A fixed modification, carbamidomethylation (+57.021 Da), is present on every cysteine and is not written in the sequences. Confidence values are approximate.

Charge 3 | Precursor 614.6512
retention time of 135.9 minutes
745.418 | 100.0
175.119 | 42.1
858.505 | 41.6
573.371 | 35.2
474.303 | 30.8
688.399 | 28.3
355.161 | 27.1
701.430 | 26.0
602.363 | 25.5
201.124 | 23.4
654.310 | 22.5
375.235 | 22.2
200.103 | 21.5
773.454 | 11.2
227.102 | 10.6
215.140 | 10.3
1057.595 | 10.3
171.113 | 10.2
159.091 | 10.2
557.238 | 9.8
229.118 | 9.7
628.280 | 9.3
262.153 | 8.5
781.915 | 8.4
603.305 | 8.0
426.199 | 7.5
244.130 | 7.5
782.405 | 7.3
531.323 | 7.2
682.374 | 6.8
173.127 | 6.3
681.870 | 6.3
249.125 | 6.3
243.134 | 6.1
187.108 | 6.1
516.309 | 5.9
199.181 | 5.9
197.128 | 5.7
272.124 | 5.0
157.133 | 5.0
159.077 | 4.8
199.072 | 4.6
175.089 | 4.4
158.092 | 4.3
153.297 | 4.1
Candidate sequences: {"IDPEQAMAQIGDVVLSR": "very strong"}
Modifications: none; Elemental formula: C78H132N22O27S; Theoretical neutral mass: 1840.9353 Da; Bonds covered: 11 of 16; Protein match: tRNA synthetase, class I family protein (SPO1685, Q5LST1)
Assignments: {"175.119": "y1 +R", "262.153": "y2 +S", "375.235": "y3 +L", "474.303": "y4 +V", "573.371": "y5 +V", "688.399": "y6 +D", "745.418": "y7 +G", "858.505": "y8 +I", "1057.595": "y10 +AQ", "229.118": "b2 +ID", "654.310": "b6", "158.092": "y1-NH3", "201.124": "a2", "171.113": "int(IG)", "200.103": "int(QA)", "227.102": "int(PE)", "272.124": "int(GDV)", "355.161": "int(PEQ)", "426.199": "int(PEQA)", "557.238": "int(PEQAM)", "628.280": "int(PEQAMA)"}

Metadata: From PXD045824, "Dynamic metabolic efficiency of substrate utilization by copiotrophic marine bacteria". The study covers Alteromonas macleodii and Ruegeria pomeroyi DSS-3. Sample conditions: strain: DSS-3; material: cells; medium: acetate. The digesting enzyme was trypsin. For these measurements the instrument was Orbitrap Fusion.